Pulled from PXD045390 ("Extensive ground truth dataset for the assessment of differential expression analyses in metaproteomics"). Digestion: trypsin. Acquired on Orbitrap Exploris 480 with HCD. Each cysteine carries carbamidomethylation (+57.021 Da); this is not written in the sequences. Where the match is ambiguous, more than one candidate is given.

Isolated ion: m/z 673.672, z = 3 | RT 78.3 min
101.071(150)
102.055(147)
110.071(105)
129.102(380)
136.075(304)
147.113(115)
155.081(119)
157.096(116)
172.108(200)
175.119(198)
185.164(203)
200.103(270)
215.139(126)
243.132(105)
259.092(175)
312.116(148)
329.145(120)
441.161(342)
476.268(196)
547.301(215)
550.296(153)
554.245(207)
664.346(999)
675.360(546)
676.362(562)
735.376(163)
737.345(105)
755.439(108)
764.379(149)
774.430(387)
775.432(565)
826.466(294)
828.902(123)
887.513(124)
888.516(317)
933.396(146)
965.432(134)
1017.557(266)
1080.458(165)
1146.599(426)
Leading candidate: IVDKDIAALDDDGQANFAK 0.90
Calculated mass: 2017.9956 Da
Bonds covered: 6 of 18
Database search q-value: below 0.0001
Neutral mass: 2017.994 Da
Stretches of unproven order: I1-A8, G13-Q14, A15-A18
Assigned peaks: 101.071 = Q immonium, 129.102 = y1-H2O+, 147.113 = y1+, 185.164 = a2+, 550.296 = y5+, 735.376 = y7+, 826.466 = b8+, 965.432 = y9+, 1080.458 = y10+
Another precursor seems to contribute: QAEELVQAGLMR, 2+, precursor 672.85. Ions: 175.119 = y1+, 200.103 = b2+, 329.145 = b3+, 476.268 = y4+, 547.301 = y5+, 675.360 = y6+, 774.430 = y7+, 887.513 = y8+